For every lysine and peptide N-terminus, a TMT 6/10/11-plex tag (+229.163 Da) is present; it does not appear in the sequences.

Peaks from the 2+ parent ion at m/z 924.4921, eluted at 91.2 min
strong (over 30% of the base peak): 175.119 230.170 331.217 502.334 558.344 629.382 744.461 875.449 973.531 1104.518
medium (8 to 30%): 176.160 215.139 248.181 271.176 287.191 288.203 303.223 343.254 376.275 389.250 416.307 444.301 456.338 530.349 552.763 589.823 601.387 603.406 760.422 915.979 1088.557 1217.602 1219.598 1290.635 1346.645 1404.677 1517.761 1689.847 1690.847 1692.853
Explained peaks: y1 (175.119), int. IT (215.139), tag ion (230.170), y2-NH3 (271.176), y2 (288.203), a1 (303.223), b1 (331.217), y3 (389.250), a2 (416.307), b2 (444.301), y4 (502.334), a3 (530.349), b3 (558.344), a4 (601.387), b4 (629.382), y6 (744.461), b5 (760.422), b6 (875.449), parent-NH3++ (915.979), y8 (973.531), y9 (1088.557), b8 (1104.518), b9 (1217.602), y10 (1219.598), y11 (1290.635), b10 (1346.645), y12 (1404.677), y13 (1517.761)
Ranking:
1. TLNAMDNDLEITLR 99%
Modified residues: only the fixed ones; Molecular formula: C75[13C]4H135N20[15N]O27S; Intensity explained: 82%; Protein match: Protein movement modulator (Motor, Q9W5A5); Observed mass: 1846.970 Da; Order taken from the database: N7-D8

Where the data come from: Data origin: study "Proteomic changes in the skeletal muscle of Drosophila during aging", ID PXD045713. The sample under study is from Drosophila melanogaster. Sample conditions: run type: fraction series; strain: w1118; material: thorax (skeletal muscle), male; mixed conditions: age 1 week and 8 weeks; fraction: 13. Protein cleavage by trypsin. The measurements used Orbitrap Fusion as the mass spectrometer and HCD for fragmentation.